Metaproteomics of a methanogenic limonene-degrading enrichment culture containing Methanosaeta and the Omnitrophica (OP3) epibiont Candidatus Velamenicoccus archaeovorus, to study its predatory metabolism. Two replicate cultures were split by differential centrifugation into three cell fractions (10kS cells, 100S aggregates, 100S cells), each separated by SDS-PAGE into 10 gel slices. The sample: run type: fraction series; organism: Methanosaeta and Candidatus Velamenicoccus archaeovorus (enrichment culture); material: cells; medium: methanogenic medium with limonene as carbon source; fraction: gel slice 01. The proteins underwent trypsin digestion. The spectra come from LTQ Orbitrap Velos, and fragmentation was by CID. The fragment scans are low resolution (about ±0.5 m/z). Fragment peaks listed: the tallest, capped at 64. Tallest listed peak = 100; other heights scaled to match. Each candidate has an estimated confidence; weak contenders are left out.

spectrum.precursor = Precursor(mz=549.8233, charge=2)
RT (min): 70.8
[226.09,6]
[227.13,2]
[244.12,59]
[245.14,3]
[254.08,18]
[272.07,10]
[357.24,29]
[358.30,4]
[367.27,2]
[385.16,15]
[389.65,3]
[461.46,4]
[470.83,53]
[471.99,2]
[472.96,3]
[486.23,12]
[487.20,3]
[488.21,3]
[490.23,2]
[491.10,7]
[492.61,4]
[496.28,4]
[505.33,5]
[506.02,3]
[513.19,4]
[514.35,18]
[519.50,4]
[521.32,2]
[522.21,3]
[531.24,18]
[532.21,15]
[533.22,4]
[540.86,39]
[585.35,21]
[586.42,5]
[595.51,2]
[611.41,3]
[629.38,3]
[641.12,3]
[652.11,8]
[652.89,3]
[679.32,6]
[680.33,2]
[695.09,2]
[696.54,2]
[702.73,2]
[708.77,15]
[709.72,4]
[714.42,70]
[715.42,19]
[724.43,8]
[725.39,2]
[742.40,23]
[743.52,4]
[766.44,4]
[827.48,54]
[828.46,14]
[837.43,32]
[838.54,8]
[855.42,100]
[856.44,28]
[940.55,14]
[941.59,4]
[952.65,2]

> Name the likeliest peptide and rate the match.
ASLLEDLIPK 99%

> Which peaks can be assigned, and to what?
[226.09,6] unassigned
[227.13,2] unassigned
[244.12,59] y2 or a3
[245.14,3] unassigned
[254.08,18] b3-H2O
[272.07,10] b3
[357.24,29] y3
[358.30,4] y3 iso1
[367.27,2] b4-H2O
[385.16,15] b4
[389.65,3] unassigned
[461.46,4] unassigned
[470.83,53] y8++
[471.99,2] unassigned
[472.96,3] unassigned
[486.23,12] unassigned
[487.20,3] unassigned
[488.21,3] unassigned
[490.23,2] unassigned
[491.10,7] unassigned
[492.61,4] unassigned
[496.28,4] b5-H2O
[505.33,5] unassigned
[506.02,3] unassigned
[513.19,4] unassigned
[514.35,18] b5 or y9++
[519.50,4] unassigned
[521.32,2] unassigned
[522.21,3] unassigned
[531.24,18] unassigned
[532.21,15] unassigned
[533.22,4] unassigned
[540.86,39] p-H2O++
[585.35,21] y5
[586.42,5] y5 iso1
[595.51,2] unassigned
[611.41,3] unassigned
[629.38,3] b6
[641.12,3] unassigned
[652.11,8] unassigned
[652.89,3] unassigned
[679.32,6] unassigned
[680.33,2] unassigned
[695.09,2] unassigned
[696.54,2] unassigned
[702.73,2] unassigned
[708.77,15] unassigned
[709.72,4] unassigned
[714.42,70] y6
[715.42,19] y6 iso1
[724.43,8] b7-H2O
[725.39,2] b7-H2O iso1
[742.40,23] b7
[743.52,4] b7 iso1
[766.44,4] unassigned
[827.48,54] y7
[828.46,14] y7 iso1
[837.43,32] b8-H2O
[838.54,8] b8-H2O iso1
[855.42,100] b8
[856.44,28] b8 iso1
[940.55,14] y8
[941.59,4] y8 iso1
[952.65,2] b9

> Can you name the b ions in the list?
b3, b4, b6, b7, b8 and b9.

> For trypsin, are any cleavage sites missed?
Zero.

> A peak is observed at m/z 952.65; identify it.
You are looking at b9 at m/z 952.65, which corresponds to the first 9 residues (ASLLEDLIP), charge 1+.